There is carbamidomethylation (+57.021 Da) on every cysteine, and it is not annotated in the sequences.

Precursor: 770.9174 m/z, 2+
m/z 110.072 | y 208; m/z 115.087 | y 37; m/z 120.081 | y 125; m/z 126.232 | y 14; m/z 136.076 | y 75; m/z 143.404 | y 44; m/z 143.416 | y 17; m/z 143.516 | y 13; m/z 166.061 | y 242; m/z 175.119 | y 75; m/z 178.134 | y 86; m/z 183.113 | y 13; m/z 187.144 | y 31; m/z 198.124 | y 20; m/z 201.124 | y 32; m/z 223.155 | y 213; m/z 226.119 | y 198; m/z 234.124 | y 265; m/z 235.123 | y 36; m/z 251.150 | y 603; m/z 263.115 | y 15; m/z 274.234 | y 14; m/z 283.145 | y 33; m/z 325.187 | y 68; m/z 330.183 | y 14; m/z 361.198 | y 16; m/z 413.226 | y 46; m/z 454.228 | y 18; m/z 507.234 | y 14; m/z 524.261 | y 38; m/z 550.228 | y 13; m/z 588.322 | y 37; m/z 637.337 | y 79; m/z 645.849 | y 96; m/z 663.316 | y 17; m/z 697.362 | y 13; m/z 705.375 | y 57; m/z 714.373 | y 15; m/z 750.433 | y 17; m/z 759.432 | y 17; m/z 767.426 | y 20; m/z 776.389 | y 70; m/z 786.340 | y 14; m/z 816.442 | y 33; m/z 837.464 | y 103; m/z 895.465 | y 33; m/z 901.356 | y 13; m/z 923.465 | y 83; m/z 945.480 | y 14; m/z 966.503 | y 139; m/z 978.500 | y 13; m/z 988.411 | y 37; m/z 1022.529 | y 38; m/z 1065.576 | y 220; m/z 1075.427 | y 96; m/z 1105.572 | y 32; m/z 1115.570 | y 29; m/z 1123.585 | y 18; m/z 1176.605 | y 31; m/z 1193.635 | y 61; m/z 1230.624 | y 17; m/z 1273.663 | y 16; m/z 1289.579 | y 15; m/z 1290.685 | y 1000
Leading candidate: LHPQVESLIYWR
Probability correct: 99%
Mods: none; Elemental formula: C73H109N19O18; Calculated monoisotopic mass: 1539.8198 Da; Bonds covered: 11 of 11; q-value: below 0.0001; Neutral mass: 1539.820 Da
Fragment assignments:
110.072  immonium H
136.076  immonium Y
175.119  y1
183.113  int(SL-H2O)
198.124  int(PQ-CO)
201.124  int(SL)
223.155  a2
226.119  int(PQ)
251.150  b2
325.187  int(PQV)
361.198  y2
454.228  int(PQVE)
507.234  y3-NH3
524.261  y3
588.322  y9-H2O 2+
637.337  y4
645.849  y10 2+
705.375  y11-H2O 2+
714.373  y11 2+
750.433  y5
837.464  y6
966.503  y7
1065.576  y8
1176.605  y9-NH3
1193.635  y9
1273.663  y10-NH3
1290.685  y10
Probably mixed in: YRDDILFVTISSDEEDHTR (3+, m/z 771.03): y3 413.226, b4 550.228, b6 776.389, y6 786.340, b7 923.465, b8 1022.529, y9 1075.427, b9 1123.585

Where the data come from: Origin (species): Drosophila melanogaster. Cleaved with trypsin. Fragmentation: HCD; instrument: Q Exactive HF.